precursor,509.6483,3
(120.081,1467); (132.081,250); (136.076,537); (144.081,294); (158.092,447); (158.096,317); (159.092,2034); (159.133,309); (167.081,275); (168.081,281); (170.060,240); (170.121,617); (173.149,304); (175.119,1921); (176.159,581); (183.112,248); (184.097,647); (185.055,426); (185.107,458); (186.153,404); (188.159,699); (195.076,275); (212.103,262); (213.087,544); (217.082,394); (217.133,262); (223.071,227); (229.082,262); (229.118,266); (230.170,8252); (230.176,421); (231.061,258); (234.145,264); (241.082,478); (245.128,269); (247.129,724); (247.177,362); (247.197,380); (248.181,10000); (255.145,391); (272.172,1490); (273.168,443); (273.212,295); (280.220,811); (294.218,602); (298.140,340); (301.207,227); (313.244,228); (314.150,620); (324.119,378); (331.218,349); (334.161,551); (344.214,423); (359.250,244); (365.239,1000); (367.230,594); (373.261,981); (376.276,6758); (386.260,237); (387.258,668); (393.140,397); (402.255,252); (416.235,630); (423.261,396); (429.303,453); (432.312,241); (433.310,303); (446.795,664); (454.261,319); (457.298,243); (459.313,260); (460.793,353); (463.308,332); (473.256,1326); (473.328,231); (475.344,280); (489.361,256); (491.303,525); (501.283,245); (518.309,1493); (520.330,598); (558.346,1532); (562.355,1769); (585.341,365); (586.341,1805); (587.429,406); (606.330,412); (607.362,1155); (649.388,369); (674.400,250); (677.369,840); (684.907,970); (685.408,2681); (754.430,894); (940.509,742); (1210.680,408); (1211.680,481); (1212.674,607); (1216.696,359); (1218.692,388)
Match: [+229.1629]-K[+229.1629]WFSGSK[+229.1629]
Match confidence: 0.99
Other contenders: none close
Modified residues: a TMT 6/10/11-plex tag on the N-terminus, a TMT 6/10/11-plex tag on K1 and a TMT 6/10/11-plex tag on K7 | Error: +0.4 ppm | From protein: Trafficking protein particle complex subunit 8 (Trappc8, F1M9W9) | Location: 391-397 | Neutral mass: 1525.923 Da | Residues whose order the peaks leave open: none
Ions assigned:
mz,ion
376.276,y_1
463.308,y_2
520.330,y_3
607.362,y_4
754.430,y_5
940.509,y_6
587.429,b_1
294.218,b_1^2+
387.258,b_2^2+
460.793,b_3^2+
359.250,y_1-17
120.081,imm F
159.092,imm W
230.170,cleaved tag

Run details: Sampled organism(s): Rattus norvegicus. Recorded for this sample: material: whole brain. For digestion, trypsin was used. Fragmentation was carried out by HCD, with Orbitrap Fusion as the instrument.